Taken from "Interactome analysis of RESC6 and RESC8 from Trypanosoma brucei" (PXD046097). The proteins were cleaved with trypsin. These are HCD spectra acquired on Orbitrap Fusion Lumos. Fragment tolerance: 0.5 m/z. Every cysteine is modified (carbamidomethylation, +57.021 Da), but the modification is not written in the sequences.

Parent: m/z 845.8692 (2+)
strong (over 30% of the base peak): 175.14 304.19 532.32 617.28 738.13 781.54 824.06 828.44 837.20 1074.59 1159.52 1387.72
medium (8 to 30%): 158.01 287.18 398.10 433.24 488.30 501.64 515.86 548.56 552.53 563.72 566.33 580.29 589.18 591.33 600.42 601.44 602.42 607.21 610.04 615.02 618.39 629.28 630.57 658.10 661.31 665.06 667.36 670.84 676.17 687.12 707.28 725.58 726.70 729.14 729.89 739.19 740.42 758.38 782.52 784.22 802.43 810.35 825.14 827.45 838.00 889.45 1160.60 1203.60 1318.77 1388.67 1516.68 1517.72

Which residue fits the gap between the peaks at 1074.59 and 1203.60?
A residue mass of 129.04, that of glutamate (E), matches the observed gap of 129.01.

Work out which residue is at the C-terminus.
Arginine (R).

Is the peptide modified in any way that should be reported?
No modifications to list.

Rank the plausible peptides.
TDRDEGQNNEVEER
Confidence: 0.99

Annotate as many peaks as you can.
y1	175.14
y2-NH3	287.18
y2	304.19
y3	433.24
b4	488.30
b9^2+	515.86
y4	532.32
b10^2+	580.29
b5-NH3	600.42
y10^2+	602.42
b5	617.28
b5 isotope	618.39
y5	661.31
y12^2+	738.13
y6-NH3	758.38
b7	802.43
precursor-H2O^2+	837.20
y7	889.45
y9	1074.59
b10	1159.52
b10 isotope	1160.60
y10	1203.60
b12	1387.72
b12 isotope	1388.67
b13	1516.68
b13 isotope	1517.72

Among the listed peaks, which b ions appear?
b4, b5, b7, b9, b10, b12 and b13.

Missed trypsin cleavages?
1, located after R3.

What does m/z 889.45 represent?
The identity of the m/z 889.45 peak is y7: the last 7 residues (NNEVEER), charge 1+.